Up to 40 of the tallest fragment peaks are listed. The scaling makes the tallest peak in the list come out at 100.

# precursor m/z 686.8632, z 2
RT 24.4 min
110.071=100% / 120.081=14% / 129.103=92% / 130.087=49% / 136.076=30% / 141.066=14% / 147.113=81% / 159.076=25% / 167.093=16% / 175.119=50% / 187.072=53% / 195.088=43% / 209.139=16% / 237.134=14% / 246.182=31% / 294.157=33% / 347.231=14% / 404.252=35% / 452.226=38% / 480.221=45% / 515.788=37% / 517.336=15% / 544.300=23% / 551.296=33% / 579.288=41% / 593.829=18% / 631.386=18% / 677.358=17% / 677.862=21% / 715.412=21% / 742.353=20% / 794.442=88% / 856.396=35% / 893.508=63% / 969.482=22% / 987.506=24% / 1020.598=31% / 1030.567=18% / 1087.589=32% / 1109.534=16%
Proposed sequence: GEVGHVYNIGTVK
Confidence in the match: high
Calculated mass: 1371.7147 Da
Precursor error: -2.1 ppm
Bonds covered: 11 of 12
Order not fixed by the main ion series: G1-E2
Fragment assignments:
- y1, 147.113
- y2, 246.182
- y3, 347.231
- y4, 404.252
- y5, 517.336
- y7, 794.442
- y8, 893.508
- y9, 1030.567
- y9²⁺, 515.788
- y10, 1087.589
- y10²⁺, 544.300
- y11²⁺, 593.829
- b2, 187.072
- b5, 480.221
- b6, 579.288
- b7, 742.353
- b8, 856.396
- b9, 969.482
- y1-H2O, 129.103
- y1-NH3, 130.087
- b11-H2O, 1109.534
- a2, 159.076
- a5, 452.226
- a6, 551.296
- p-H2O²⁺, 677.862
- int. GH-CO, 167.093
- int. GH, 195.088
- int. HV-CO, 209.139
- int. HV, 237.134
- int. VGH, 294.157
- imm H, 110.071
- imm Y, 136.076

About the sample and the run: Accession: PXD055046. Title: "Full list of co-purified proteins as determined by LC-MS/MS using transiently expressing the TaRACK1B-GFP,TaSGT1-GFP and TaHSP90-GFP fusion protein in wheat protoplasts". The biological source of the sample is Triticum aestivum. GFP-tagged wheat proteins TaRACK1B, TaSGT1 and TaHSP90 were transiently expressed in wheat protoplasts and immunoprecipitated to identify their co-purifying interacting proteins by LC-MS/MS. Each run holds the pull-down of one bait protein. Experimental condition: material: protoplasts; genotype: transient expression of TaSGT1-GFP; treatment: bait TaSGT1-GFP; time: 16 h after transfection; extract: immunoprecipitation eluate. Protein cleavage by trypsin. Note that fragmentation was by HCD.